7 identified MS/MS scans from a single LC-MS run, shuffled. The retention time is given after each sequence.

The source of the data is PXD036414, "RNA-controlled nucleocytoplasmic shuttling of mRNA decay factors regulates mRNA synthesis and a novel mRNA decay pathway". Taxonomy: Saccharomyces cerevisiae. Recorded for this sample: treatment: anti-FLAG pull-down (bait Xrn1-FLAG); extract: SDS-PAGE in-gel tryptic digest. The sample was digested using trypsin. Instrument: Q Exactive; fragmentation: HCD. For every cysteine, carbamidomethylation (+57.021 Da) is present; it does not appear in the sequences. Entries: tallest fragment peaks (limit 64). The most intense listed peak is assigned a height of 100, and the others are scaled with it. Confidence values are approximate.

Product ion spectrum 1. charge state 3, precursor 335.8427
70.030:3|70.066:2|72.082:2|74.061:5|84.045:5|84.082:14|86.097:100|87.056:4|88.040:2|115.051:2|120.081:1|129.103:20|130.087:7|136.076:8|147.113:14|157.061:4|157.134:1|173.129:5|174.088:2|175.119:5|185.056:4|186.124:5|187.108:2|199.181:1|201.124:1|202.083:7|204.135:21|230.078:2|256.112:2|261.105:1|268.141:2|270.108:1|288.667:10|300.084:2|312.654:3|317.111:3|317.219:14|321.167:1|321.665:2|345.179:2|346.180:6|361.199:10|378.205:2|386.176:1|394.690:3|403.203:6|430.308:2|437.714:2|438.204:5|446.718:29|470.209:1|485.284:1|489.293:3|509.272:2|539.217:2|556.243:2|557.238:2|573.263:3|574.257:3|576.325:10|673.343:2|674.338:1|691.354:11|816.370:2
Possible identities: {"ISNDSKWR": 0.99}
Peak annotations:
70.030:3 (?)|70.066:2 (?)|72.082:2 (?)|74.061:5 (?)|84.045:5 (?)|84.082:14 (Imm-K-NH3)|86.097:100 (Imm-L/I)|87.056:4 (Imm-N)|88.040:2 (Imm-D)|115.051:2 (?)|120.081:1 (?)|129.103:20 (?)|130.087:7 (?)|136.076:8 (?)|147.113:14 (?)|157.061:4 (?)|157.134:1 (?)|173.129:5 (a2)|174.088:2 (int. SN-CO)|175.119:5 (y1)|185.056:4 (?)|186.124:5 (?)|187.108:2 (?)|199.181:1 (?)|201.124:1 (b2)|202.083:7 (int. SN)|204.135:21 (?)|230.078:2 (int. ND)|256.112:2 (?)|261.105:1 (?)|268.141:2 (?)|270.108:1 (?)|288.667:10 (y4 2+)|300.084:2 (?)|312.654:3 (?)|317.111:3 (int. SND)|317.219:14 (?)|321.167:1 (?)|321.665:2 (?)|345.179:2 (?)|346.180:6 (y5 2+)|361.199:10 (y2)|378.205:2 (?)|386.176:1 (?)|394.690:3 (y6-NH3 2+)|403.203:6 (y6 2+)|430.308:2 (?)|437.714:2 (y7-H2O 2+)|438.204:5 (y7-NH3 2+)|446.718:29 (y7 2+)|470.209:1 (?)|485.284:1 (?)|489.293:3 (y3)|509.272:2 (?)|539.217:2 (?)|556.243:2 (?)|557.238:2 (?)|573.263:3 (?)|574.257:3 (?)|576.325:10 (y4)|673.343:2 (y5-H2O)|674.338:1 (?)|691.354:11 (y5)|816.370:2 (?)
RT: 53.1 min

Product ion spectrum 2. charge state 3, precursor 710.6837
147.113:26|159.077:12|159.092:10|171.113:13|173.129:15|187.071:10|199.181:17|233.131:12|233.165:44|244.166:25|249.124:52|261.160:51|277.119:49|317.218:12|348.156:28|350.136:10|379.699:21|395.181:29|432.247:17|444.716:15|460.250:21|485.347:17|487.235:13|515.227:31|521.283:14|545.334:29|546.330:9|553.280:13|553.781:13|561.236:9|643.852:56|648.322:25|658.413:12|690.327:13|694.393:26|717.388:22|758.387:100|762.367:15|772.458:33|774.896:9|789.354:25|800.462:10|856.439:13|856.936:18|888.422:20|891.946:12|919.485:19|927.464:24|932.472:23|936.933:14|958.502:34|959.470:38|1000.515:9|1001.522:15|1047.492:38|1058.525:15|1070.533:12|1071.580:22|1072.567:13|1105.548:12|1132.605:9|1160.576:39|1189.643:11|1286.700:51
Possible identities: {"FEAAYDFPGSGSSSELPLKK": 0.99}
Peak annotations:
147.113:26 (y1)|159.077:12 (?)|159.092:10 (?)|171.113:13 (?)|173.129:15 (?)|187.071:10 (?)|199.181:17 (?)|233.131:12 (?)|233.165:44 (?)|244.166:25 (?)|249.124:52 (a2)|261.160:51 (?)|277.119:49 (b2)|317.218:12 (?)|348.156:28 (b3)|350.136:10 (int. AYD)|379.699:21 (?)|395.181:29 (?)|432.247:17 (?)|444.716:15 (?)|460.250:21 (?)|485.347:17 (y4)|487.235:13 (?)|515.227:31 (?)|521.283:14 (?)|545.334:29 (?)|546.330:9 (?)|553.280:13 (?)|553.781:13 (?)|561.236:9 (?)|643.852:56 (y13 2+)|648.322:25 (?)|658.413:12 (?)|690.327:13 (?)|694.393:26 (?)|717.388:22 (y14 2+)|758.387:100 (?)|762.367:15 (?)|772.458:33 (?)|774.896:9 (y15 2+)|789.354:25 (?)|800.462:10 (?)|856.439:13 (y16 2+)|856.936:18 (y16 2+ M+1)|888.422:20 (?)|891.946:12 (y17 2+)|919.485:19 (?)|927.464:24 (y18 2+)|932.472:23 (?)|936.933:14 (?)|958.502:34 (?)|959.470:38 (?)|1000.515:9 (?)|1001.522:15 (?)|1047.492:38 (?)|1058.525:15 (?)|1070.533:12 (?)|1071.580:22 (?)|1072.567:13 (?)|1105.548:12 (?)|1132.605:9 (y11)|1160.576:39 (?)|1189.643:11 (y12)|1286.700:51 (y13)
RT: 87.1 min

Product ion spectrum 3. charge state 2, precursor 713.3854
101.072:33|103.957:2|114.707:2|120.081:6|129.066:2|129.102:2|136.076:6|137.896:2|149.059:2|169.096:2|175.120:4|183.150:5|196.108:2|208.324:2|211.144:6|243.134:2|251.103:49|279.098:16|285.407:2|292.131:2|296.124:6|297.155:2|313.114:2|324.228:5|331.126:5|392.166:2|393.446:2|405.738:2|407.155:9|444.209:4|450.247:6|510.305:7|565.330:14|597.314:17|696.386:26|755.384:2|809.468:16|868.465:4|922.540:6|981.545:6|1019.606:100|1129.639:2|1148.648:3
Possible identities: {"DYQPLIVFFQR": 0.90}
Peak annotations:
101.072:33 (Imm-Q)|103.957:2 (?)|114.707:2 (?)|120.081:6 (Imm-F)|129.066:2 (?)|129.102:2 (?)|136.076:6 (Imm-Y)|137.896:2 (?)|149.059:2 (?)|169.096:2 (?)|175.120:4 (y1)|183.150:5 (int. PL-CO)|196.108:2 (?)|208.324:2 (?)|211.144:6 (int. PL)|243.134:2 (?)|251.103:49 (a2)|279.098:16 (b2)|285.407:2 (?)|292.131:2 (int. YQ)|296.124:6 (?)|297.155:2 (?)|313.114:2 (?)|324.228:5 (int. PLI)|331.126:5 (?)|392.166:2 (?)|393.446:2 (?)|405.738:2 (?)|407.155:9 (b3)|444.209:4 (?)|450.247:6 (y3)|510.305:7 (y8 2+)|565.330:14 (?)|597.314:17 (y4)|696.386:26 (y5)|755.384:2 (?)|809.468:16 (y6)|868.465:4 (?)|922.540:6 (y7)|981.545:6 (?)|1019.606:100 (y8)|1129.639:2 (?)|1148.648:3 (?)
RT: 107.8 min

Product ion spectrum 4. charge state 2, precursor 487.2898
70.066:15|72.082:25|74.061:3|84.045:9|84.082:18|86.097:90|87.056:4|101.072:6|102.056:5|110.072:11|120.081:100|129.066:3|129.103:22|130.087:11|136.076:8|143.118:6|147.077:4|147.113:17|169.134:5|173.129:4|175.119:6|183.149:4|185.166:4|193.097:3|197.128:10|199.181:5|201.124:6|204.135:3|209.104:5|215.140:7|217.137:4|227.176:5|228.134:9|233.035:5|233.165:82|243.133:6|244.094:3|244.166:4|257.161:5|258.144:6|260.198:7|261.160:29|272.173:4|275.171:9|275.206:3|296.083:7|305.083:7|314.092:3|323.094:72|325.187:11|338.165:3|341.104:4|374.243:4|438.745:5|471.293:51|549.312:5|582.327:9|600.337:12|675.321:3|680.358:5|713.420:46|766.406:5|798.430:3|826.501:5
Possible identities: {"FLLEPVQK": 0.99}
Peak annotations:
70.066:15 (Imm-P)|72.082:25 (Imm-V)|74.061:3 (?)|84.045:9 (Imm-E-H2O)|84.082:18 (Imm-K-NH3)|86.097:90 (Imm-L/I)|87.056:4 (?)|101.072:6 (Imm-Q)|102.056:5 (Imm-E)|110.072:11 (?)|120.081:100 (Imm-F)|129.066:3 (?)|129.103:22 (y1-H2O)|130.087:11 (y1-NH3)|136.076:8 (?)|143.118:6 (?)|147.077:4 (?)|147.113:17 (y1)|169.134:5 (int. PV-CO)|173.129:4 (?)|175.119:6 (?)|183.149:4 (?)|185.166:4 (?)|193.097:3 (?)|197.128:10 (int. PV)|199.181:5 (int. LL-CO)|201.124:6 (?)|204.135:3 (?)|209.104:5 (?)|215.140:7 (int. LE-CO)|217.137:4 (?)|227.176:5 (int. LL)|228.134:9 (int. VQ)|233.035:5 (?)|233.165:82 (a2)|243.133:6 (int. LE)|244.094:3 (?)|244.166:4 (?)|257.161:5 (y2-H2O)|258.144:6 (y2-NH3)|260.198:7 (?)|261.160:29 (b2)|272.173:4 (?)|275.171:9 (y2)|275.206:3 (?)|296.083:7 (?)|305.083:7 (?)|314.092:3 (?)|323.094:72 (?)|325.187:11 (int. PVQ)|338.165:3 (?)|341.104:4 (?)|374.243:4 (b3)|438.745:5 (?)|471.293:51 (y4)|549.312:5 (?)|582.327:9 (b5-H2O)|600.337:12 (b5)|675.321:3 (?)|680.358:5 (?)|713.420:46 (y6)|766.406:5 (?)|798.430:3 (?)|826.501:5 (y7)
RT: 83.0 min

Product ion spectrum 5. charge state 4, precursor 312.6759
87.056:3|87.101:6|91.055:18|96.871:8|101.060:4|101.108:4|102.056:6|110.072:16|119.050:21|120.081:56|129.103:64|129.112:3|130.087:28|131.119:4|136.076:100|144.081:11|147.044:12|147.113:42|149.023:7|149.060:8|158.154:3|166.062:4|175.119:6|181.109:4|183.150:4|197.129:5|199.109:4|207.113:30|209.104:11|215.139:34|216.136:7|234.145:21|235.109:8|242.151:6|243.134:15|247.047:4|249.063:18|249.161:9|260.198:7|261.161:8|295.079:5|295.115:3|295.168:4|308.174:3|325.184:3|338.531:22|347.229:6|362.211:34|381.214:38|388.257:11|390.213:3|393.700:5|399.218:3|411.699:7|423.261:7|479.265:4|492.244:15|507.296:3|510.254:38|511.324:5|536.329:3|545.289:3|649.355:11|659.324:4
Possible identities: {"YAHVKPEYLK": 0.99}
Peak annotations:
87.056:3 (?)|87.101:6 (?)|91.055:18 (?)|96.871:8 (?)|101.060:4 (?)|101.108:4 (Imm-K)|102.056:6 (Imm-E)|110.072:16 (Imm-H)|119.050:21 (?)|120.081:56 (?)|129.103:64 (y1-H2O)|129.112:3 (?)|130.087:28 (y1-NH3)|131.119:4 (?)|136.076:100 (Imm-Y)|144.081:11 (?)|147.044:12 (?)|147.113:42 (y1)|149.023:7 (?)|149.060:8 (?)|158.154:3 (?)|166.062:4 (?)|175.119:6 (?)|181.109:4 (?)|183.150:4 (?)|197.129:5 (?)|199.109:4 (?)|207.113:30 (a2)|209.104:11 (?)|215.139:34 (?)|216.136:7 (?)|234.145:21 (?)|235.109:8 (b2)|242.151:6 (?)|243.134:15 (?)|247.047:4 (?)|249.063:18 (?)|249.161:9 (?)|260.198:7 (y2)|261.161:8 (?)|295.079:5 (?)|295.115:3 (?)|295.168:4 (?)|308.174:3 (p-H2O 4+)|325.184:3 (y5 2+)|338.531:22 (y8 3+)|347.229:6 (?)|362.211:34 (y9 3+)|381.214:38 (?)|388.257:11 (?)|390.213:3 (?)|393.700:5 (?)|399.218:3 (?)|411.699:7 (?)|423.261:7 (y3)|479.265:4 (?)|492.244:15 (?)|507.296:3 (y8 2+)|510.254:38 (?)|511.324:5 (?)|536.329:3 (?)|545.289:3 (?)|649.355:11 (y5)|659.324:4 (?)
RT: 59.8 min

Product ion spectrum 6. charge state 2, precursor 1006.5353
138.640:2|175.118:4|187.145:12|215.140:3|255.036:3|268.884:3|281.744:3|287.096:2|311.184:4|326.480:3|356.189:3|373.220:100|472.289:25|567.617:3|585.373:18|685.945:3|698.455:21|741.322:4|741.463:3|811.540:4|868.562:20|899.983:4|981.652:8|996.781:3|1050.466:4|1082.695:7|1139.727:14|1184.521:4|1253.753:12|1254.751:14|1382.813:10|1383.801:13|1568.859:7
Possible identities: {"TIDNGEENGTLGIILVPTR": 0.99}
Peak annotations:
138.640:2 (?)|175.118:4 (y1)|187.145:12 (a2)|215.140:3 (b2)|255.036:3 (?)|268.884:3 (?)|281.744:3 (?)|287.096:2 (int. DNG)|311.184:4 (?)|326.480:3 (?)|356.189:3 (y3-NH3)|373.220:100 (y3)|472.289:25 (y4)|567.617:3 (?)|585.373:18 (y5)|685.945:3 (?)|698.455:21 (y6)|741.322:4 (?)|741.463:3 (?)|811.540:4 (y7)|868.562:20 (y8)|899.983:4 (?)|981.652:8 (y9)|996.781:3 (?)|1050.466:4 (?)|1082.695:7 (y10)|1139.727:14 (y11)|1184.521:4 (b12-NH3)|1253.753:12 (y12)|1254.751:14 (y12 M+1)|1382.813:10 (y13)|1383.801:13 (?)|1568.859:7 (y15)
RT: 98.2 min

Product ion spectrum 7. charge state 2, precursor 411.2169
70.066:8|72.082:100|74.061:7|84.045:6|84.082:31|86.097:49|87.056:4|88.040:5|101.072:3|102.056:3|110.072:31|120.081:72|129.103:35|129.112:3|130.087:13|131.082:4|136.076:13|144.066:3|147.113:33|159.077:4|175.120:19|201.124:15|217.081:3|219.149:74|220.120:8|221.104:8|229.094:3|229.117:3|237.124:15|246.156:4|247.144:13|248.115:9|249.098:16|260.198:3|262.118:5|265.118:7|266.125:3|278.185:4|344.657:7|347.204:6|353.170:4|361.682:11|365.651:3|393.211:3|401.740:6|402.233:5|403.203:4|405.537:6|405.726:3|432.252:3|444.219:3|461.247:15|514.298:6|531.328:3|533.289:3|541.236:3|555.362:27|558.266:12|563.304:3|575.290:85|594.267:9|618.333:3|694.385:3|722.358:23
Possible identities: {"VFNNTAR": 0.99}
Peak annotations:
70.066:8 (?)|72.082:100 (Imm-V)|74.061:7 (Imm-T)|84.045:6 (?)|84.082:31 (?)|86.097:49 (?)|87.056:4 (Imm-N)|88.040:5 (?)|101.072:3 (?)|102.056:3 (?)|110.072:31 (?)|120.081:72 (Imm-F)|129.103:35 (?)|129.112:3 (Imm-R)|130.087:13 (?)|131.082:4 (?)|136.076:13 (?)|144.066:3 (?)|147.113:33 (?)|159.077:4 (?)|175.120:19 (y1)|201.124:15 (?)|217.081:3 (?)|219.149:74 (a2)|220.120:8 (?)|221.104:8 (?)|229.094:3 (int. NN)|229.117:3 (?)|237.124:15 (?)|246.156:4 (y2)|247.144:13 (b2)|248.115:9 (?)|249.098:16 (?)|260.198:3 (?)|262.118:5 (int. FN)|265.118:7 (?)|266.125:3 (?)|278.185:4 (?)|344.657:7 (?)|347.204:6 (y3)|353.170:4 (y6-NH3 2+)|361.682:11 (y6 2+)|365.651:3 (?)|393.211:3 (?)|401.740:6 (?)|402.233:5 (?)|403.203:4 (?)|405.537:6 (?)|405.726:3 (?)|432.252:3 (?)|444.219:3 (y4-NH3)|461.247:15 (y4)|514.298:6 (?)|531.328:3 (?)|533.289:3 (?)|541.236:3 (?)|555.362:27 (?)|558.266:12 (b5-H2O)|563.304:3 (?)|575.290:85 (y5)|594.267:9 (?)|618.333:3 (?)|694.385:3 (?)|722.358:23 (y6)
RT: 48.8 min